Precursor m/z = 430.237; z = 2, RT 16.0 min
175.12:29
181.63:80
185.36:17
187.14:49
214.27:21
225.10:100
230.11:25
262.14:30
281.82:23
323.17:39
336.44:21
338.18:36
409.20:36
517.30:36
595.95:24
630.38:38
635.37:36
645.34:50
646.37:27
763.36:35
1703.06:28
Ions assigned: b2 at 225.10, y2 at 262.14, b3 at 338.18, y3 at 409.20, y5 at 635.37
Matches:
1. SHILFDK (90%)
Molecular formula: C40H62N10O11
Calculated mass: 858.4600 Da
Cleavages seen: 4 of 6
Species: Saccharomyces cerevisiae
Measured neutral mass: 858.459 Da
Residues the ladder does not order: S1-H2, D6-K7

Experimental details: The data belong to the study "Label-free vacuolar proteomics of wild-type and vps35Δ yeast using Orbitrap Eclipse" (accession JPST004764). In terms of species, the sample is from Saccharomyces cerevisiae. Conditions of this sample: strain: BY4741; material: isolated vacuoles; genotype: wild type; time: stationary phase. The proteins were cleaved with trypsin. MS/MS on Orbitrap Eclipse, fragmentation by HCD.